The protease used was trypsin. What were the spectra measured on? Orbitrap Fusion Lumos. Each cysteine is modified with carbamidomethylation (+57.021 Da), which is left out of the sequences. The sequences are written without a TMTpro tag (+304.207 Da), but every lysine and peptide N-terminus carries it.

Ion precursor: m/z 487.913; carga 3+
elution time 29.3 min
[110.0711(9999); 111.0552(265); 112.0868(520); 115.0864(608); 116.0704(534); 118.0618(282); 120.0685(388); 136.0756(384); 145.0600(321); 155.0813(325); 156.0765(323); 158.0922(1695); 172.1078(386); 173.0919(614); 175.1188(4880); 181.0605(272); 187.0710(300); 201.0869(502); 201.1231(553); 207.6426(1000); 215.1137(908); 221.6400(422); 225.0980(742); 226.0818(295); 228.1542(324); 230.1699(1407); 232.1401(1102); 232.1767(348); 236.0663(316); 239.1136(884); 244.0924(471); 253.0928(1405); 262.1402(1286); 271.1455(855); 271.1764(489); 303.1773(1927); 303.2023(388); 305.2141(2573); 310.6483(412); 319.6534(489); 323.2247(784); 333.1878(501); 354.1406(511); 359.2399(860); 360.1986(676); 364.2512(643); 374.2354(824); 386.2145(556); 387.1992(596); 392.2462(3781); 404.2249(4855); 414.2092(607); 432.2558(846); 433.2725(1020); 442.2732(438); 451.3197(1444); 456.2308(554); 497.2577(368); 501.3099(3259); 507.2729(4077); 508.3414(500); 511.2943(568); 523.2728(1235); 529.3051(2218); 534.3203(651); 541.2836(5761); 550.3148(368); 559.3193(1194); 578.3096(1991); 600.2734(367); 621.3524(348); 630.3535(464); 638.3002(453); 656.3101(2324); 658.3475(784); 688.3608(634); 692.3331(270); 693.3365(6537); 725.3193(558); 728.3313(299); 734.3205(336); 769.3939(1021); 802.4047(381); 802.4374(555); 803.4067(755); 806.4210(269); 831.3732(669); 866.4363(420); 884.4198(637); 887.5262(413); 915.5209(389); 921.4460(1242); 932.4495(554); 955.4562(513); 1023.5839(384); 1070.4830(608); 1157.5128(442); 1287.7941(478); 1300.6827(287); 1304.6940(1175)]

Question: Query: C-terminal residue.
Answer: R = arginine.

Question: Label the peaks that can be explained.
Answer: 110.0711 imm H, 112.0868 imm R-NH3, 155.0813 int. TA-H2O, 158.0922 y1-NH3, 173.0919 int. TA, 175.1188 y1, 187.0710 int. DA, 215.1137 y2-NH3, 225.0980 int. DH-CO, 232.1401 y2, 239.1136 int. HT, 253.0928 int. DH, 262.1402 y5-H2O 2+, 271.1455 y5 2+, 303.1773 y3, 305.2141 tag ion, 319.6534 y6-H2O 2+, 354.1406 int. DHT, 364.2512 a1, 386.2145 y4-H2O, 387.1992 y4-NH3, 392.2462 b1, 404.2249 y4, 507.2729 b2, 523.2728 y5-H2O, 541.2836 y5, 550.3148 a3, 578.3096 b3, 638.3002 y6-H2O, 656.3101 y6, 693.3365 b4, 769.3939 y7, 806.4210 b5, 884.4198 y8, 921.4460 b6, 955.4562 y9, 1070.4830 y10

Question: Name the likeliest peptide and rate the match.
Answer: SDADIDHTAGR
Probability: 99%
Further peaks fit a co-eluting peptide: SHENEAEALR, 3+, precursor 487.25. Ions: 359.2399 y3, 529.3051 b2, 559.3193 y5, 658.3475 b3, 688.3608 y6, 802.4047 y7